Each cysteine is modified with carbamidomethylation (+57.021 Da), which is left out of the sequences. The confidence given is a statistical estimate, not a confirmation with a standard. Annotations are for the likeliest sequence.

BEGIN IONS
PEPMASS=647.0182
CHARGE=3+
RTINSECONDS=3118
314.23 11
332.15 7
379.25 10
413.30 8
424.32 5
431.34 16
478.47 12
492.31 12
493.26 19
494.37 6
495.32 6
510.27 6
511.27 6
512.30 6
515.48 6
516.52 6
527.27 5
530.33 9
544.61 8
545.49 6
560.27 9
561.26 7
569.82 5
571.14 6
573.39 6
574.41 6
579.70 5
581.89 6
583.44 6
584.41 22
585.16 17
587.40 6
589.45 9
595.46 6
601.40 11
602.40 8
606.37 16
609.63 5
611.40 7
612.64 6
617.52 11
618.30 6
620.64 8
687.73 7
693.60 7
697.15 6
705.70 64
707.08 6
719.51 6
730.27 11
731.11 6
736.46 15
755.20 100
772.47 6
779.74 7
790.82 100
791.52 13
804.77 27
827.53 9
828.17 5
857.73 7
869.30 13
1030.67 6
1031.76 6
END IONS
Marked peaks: 314.23 (b3-H2O), 332.15 (b3), 413.30 (b4-H2O), 431.34 (b4), 530.33 (b5), 584.41 (y11^2+), 705.70 (y13^2+), 755.20 (y14^2+), 772.47 (b7), 804.77 (y15^2+), 869.30 (y16^2+ or b8)
Rank 1: DSEVVELPANPTLADLKK
Confidence: 0.90
Modified residues: none
Molecular formula: C85H143N21O30
Precursor mass error: +0.9 ppm
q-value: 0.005
Residues whose order the peaks leave open: D1-E3, E6-L7, P8-K18

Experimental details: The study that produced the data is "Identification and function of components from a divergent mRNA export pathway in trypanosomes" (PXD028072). Organism of origin: Trypanosoma cruzi Dm28c. Sample details: strain: Dm28c; genotype: wild type. Enzyme used for proteolysis: trypsin. Measurements were performed with LTQ Orbitrap XL ETD as the instrument. MS2 resolution: low (0.5 m/z tolerance).